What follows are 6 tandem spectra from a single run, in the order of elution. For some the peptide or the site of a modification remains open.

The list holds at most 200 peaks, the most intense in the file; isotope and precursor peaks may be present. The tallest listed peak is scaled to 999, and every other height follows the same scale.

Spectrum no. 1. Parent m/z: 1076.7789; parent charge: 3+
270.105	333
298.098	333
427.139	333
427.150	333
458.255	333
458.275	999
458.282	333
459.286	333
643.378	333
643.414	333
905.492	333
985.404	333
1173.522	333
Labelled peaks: 458.275 -> y4; 643.378 -> y6 +GK; 905.492 -> y8 +DF; 1173.522 -> y21²⁺; 298.098 -> b3-H3PO4; 427.150 -> b4-H3PO4
Top hit: (ac)-AS(ph)DEEDNM(ox)KDLFGSDDDADDDFGKPSVR, 0.55 or (ac)-ASDEEDNM(ox)KDLFGS(ph)DDDADDDFGKPSVR, 0.05
The peaks do not settle the modification site.
Neutral mass: 3227.315 Da

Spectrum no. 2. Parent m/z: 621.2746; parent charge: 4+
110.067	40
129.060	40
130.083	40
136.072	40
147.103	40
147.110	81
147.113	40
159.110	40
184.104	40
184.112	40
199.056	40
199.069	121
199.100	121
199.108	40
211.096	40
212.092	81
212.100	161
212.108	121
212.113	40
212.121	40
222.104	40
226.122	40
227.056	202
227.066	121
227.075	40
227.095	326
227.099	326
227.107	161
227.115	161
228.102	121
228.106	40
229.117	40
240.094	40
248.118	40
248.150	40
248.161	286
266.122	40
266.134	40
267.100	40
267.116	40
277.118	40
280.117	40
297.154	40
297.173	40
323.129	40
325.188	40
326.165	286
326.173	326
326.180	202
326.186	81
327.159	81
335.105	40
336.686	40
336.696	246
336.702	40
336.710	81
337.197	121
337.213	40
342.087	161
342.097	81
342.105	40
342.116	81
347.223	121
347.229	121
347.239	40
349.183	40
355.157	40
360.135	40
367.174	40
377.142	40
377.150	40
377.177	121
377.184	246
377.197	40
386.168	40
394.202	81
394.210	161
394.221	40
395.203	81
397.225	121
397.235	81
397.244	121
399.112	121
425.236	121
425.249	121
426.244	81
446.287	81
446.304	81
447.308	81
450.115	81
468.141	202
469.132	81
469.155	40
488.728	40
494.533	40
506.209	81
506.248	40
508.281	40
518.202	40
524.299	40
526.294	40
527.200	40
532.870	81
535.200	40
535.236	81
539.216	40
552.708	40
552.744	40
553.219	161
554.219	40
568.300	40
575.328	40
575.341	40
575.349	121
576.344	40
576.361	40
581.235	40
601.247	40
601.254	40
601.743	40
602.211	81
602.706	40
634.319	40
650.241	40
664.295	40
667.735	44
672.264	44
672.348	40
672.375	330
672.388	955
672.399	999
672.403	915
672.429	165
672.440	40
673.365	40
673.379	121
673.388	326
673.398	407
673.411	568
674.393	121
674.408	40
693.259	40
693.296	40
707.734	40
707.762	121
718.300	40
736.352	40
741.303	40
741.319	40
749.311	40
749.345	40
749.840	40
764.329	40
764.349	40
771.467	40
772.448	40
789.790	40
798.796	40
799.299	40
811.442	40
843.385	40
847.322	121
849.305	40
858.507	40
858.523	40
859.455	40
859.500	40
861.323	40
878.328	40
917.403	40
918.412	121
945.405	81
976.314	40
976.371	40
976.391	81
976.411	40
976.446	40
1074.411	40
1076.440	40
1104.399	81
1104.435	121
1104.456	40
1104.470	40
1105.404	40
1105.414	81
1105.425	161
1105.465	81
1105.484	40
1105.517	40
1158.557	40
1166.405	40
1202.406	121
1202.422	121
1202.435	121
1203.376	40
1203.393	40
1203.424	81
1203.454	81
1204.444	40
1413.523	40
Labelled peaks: 147.113 -> y1 +K; 248.161 -> y2 +T; 347.229 -> y3 +V; 446.304 -> y4 +V; 575.349 -> y5 +E; 672.388 -> y6 +P; 336.696 -> y6²⁺; 771.467 -> y7 +V; 858.507 -> y8 +S; 227.066 -> b2-H3PO4; 342.097 -> b3-H3PO4; 399.112 -> b4-H3PO4; 1202.406 -> b10-H3PO4; 650.241 -> b11-H3PO4²⁺; 1413.523 -> b12-H3PO4; 337.197 -> y6²⁺+i
Top hit: (ac)-S(ph)DDGS(ph)IEHQEPNLSVPEVVTK, 0.90 or (ac)-S(ph)DDGSIEHQEPNLS(ph)VPEVVTK, 0.10
The peaks do not settle the modification site.
PTMs: acetylation on the N-terminus, phosphorylation on S1 and phosphorylation on S5
Matched intensity: 14%
Protein match: Peptidase M24 domain-containing protein (CHLRE_13g604650v5, A8JAW4)
Position in protein: 2-22
Neutral mass: 2481.069 Da

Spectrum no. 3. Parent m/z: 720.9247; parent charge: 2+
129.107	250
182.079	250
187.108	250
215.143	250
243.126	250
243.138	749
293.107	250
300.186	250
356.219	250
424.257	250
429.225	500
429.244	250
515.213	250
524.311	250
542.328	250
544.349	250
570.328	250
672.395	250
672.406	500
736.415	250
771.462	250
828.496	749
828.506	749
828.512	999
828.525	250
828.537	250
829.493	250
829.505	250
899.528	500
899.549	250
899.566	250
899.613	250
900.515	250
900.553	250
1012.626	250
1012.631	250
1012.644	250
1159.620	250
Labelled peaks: 544.349 -> y5; 672.406 -> y6 +Q; 771.462 -> y7 +V; 828.496 -> y8 +G; 899.528 -> y9 +A; 1012.626 -> y10 +L; 187.108 -> b2 +SV; 300.186 -> b3 +L; 542.328 -> b5 +EL; 524.311 -> b5-H2O; 356.219 -> LEL internal
Top hit: SVLELAGVQNVLAK, 0.99
PTMs: none
Matched intensity: 30%
Neutral mass: 1439.835 Da

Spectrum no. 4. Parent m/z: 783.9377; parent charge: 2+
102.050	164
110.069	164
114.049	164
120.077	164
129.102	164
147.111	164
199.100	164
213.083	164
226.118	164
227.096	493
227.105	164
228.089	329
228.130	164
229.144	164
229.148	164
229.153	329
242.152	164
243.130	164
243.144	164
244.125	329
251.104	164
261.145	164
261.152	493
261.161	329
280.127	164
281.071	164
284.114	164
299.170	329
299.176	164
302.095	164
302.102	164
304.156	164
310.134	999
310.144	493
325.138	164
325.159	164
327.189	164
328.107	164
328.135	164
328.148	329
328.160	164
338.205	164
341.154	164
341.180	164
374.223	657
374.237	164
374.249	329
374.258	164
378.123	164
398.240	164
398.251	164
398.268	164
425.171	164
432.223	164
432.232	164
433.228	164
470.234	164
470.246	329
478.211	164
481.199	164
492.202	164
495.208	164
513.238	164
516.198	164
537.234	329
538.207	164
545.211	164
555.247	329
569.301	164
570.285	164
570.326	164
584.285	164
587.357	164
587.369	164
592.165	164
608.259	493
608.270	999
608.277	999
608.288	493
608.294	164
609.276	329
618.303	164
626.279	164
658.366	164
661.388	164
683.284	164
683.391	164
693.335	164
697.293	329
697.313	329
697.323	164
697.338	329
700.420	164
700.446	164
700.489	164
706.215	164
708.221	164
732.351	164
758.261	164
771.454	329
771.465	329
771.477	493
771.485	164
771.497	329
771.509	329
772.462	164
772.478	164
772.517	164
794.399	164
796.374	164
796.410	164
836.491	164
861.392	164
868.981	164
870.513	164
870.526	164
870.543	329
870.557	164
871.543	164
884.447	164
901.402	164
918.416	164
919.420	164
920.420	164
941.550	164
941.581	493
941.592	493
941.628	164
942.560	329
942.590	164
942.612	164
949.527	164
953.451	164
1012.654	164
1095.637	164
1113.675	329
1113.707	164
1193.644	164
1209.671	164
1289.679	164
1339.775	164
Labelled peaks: 147.111 -> y1 +K; 261.152 -> y2 +N; 374.237 -> y3 +L; 587.357 -> y5 +NV; 700.446 -> y6 +I; 771.477 -> y7 +A; 870.543 -> y8 +V; 941.581 -> y9 +A; 1113.675 -> y11 +TA; 1339.775 -> y13 +PE; 555.247 -> b5; 626.279 -> b6 +A; 697.313 -> b7 +A; 796.374 -> b8 +V; 129.102 -> y1-H2O; 243.144 -> y2-H2O; 244.125 -> y2-NH3; 570.326 -> y5-NH3; 1095.637 -> y11-H2O; 661.388 -> y13-H2O²⁺; 537.234 -> b5-H2O; 538.207 -> b5-NH3; 608.270 -> b6-H2O; 1289.679 -> b13-NH3; 242.152 -> AAV internal; 299.170 -> AIN internal; 398.240 -> VAIN internal; 871.543 -> y8+i
Top hit: (ac)-ANPETAAVAINVLNK, 0.99
PTMs: acetylation on the N-terminus
Matched intensity: 23%
Protein match: Prohibitin (CHLRE_12g519350v5, A8J633)
Position in protein: 2-16
Neutral mass: 1565.861 Da

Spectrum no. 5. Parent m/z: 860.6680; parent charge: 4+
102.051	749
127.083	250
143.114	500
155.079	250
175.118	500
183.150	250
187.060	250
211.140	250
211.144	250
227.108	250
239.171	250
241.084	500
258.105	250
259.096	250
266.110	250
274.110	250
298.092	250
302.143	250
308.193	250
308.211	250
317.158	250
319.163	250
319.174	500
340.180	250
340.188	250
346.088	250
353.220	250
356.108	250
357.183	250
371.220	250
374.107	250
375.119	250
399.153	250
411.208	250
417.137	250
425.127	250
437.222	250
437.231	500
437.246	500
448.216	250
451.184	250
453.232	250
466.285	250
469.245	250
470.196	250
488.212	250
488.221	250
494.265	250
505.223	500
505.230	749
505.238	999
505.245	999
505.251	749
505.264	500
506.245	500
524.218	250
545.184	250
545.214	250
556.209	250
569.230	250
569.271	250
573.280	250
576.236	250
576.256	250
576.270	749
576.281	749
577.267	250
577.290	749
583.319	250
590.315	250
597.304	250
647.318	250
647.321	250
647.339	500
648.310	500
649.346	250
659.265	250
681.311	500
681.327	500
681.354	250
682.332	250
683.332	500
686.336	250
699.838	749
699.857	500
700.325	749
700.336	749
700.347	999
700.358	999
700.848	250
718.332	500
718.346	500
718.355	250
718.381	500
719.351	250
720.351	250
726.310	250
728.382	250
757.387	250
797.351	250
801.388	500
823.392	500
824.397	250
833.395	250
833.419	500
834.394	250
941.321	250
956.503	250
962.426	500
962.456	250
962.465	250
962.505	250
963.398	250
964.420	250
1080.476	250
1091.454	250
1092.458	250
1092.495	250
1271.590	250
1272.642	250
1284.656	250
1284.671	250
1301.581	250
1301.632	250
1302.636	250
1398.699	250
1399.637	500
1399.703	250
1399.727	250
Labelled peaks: 175.118 -> y1 +R; 319.174 -> y3 +GS; 448.216 -> y4 +E; 505.238 -> y5 +G; 576.270 -> y6 +A; 647.318 -> y7 +A; 718.346 -> y8 +A; 962.426 -> y10 +ED; 1091.454 -> y11 +E; 1301.581 -> y13 +PL; 699.838 -> y14²⁺ +P; 964.420 -> y19²⁺; 728.382 -> b7; 956.503 -> b9 +EV; 1271.590 -> b12 +EEG; 302.143 -> y3-NH3; 488.212 -> y5-NH3; 700.336 -> y8-H2O; 353.220 -> b4-H2O; 719.351 -> y8+i; 1092.458 -> y11+i
Top hit: LGLSIDEEVEEGLGAADDDLPPLEEDAAAGEGSR, 0.90
PTMs: none
Matched intensity: 19%
Protein match: Histidine kinase/HSP90-like ATPase domain-containing protein (CHLRE_09g386750v5, A8J1U1)
Position in protein: 667-700
Neutral mass: 3438.643 Da

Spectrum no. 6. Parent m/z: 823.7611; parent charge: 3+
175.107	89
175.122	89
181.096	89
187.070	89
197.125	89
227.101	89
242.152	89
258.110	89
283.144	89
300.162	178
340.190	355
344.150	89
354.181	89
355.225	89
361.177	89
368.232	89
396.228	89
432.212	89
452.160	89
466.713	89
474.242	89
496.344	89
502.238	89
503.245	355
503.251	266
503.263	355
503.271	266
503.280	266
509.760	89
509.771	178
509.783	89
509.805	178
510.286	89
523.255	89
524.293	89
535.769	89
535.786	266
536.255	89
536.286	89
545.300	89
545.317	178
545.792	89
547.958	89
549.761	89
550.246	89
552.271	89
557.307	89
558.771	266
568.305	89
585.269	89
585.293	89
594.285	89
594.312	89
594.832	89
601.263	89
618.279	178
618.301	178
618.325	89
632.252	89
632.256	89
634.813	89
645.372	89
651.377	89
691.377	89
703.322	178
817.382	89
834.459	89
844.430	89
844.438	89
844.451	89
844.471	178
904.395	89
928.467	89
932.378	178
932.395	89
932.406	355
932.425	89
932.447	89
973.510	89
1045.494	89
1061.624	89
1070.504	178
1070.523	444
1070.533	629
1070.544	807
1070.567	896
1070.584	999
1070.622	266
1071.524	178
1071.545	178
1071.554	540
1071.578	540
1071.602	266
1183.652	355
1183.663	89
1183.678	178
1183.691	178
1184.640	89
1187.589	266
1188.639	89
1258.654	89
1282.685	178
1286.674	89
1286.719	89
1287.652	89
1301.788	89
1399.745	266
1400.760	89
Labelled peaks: 175.122 -> y1 +R; 361.177 -> y3 +AD; 181.096 -> y3²⁺; 432.212 -> y4 +A; 503.263 -> y5 +A; 618.279 -> y6 +D; 844.451 -> y8 +LI; 973.510 -> y9 +E; 1070.544 -> y10 +P; 535.769 -> y10²⁺; 1183.652 -> y11 +L; 1282.685 -> y12 +V; 452.160 -> b4; 932.395 -> b10; 1045.494 -> b11 +L; 558.771 -> b12²⁺ +A; 594.285 -> b13²⁺ +A; 344.150 -> y3-NH3; 601.263 -> y6-NH3; 354.181 -> b4-H3PO4; 632.256 -> b6-H2O; 509.771 -> b12-H3PO4²⁺; 549.761 -> b12-H2O²⁺; 550.246 -> b12-NH3²⁺; 545.300 -> b13-H3PO4²⁺; 585.269 -> b13-H2O²⁺; 1188.639 -> b14-H3PO4; 594.832 -> b14-H3PO4²⁺; 634.813 -> b14-H2O²⁺; 651.377 -> b15-H3PO4²⁺; 258.110 -> DAA internal
Top hit: GRAS(ph)PTPGGALAAVLPELIDAAADR, 0.90 or GRASPT(ph)PGGALAAVLPELIDAAADR, 0.10
The peaks do not settle the modification site.
PTMs: phosphorylation on S4
Matched intensity: 25%
Protein match: AP2/ERF domain-containing protein (CHLRE_06g278181v5, A0A2K3DP43)
Position in protein: 922-946
Neutral mass: 2468.261 Da

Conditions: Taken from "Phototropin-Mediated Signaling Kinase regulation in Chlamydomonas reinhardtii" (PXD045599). Source species: Chlamydomonas reinhardtii. Digestion was done with trypsin. Instrument | TripleTOF 5600.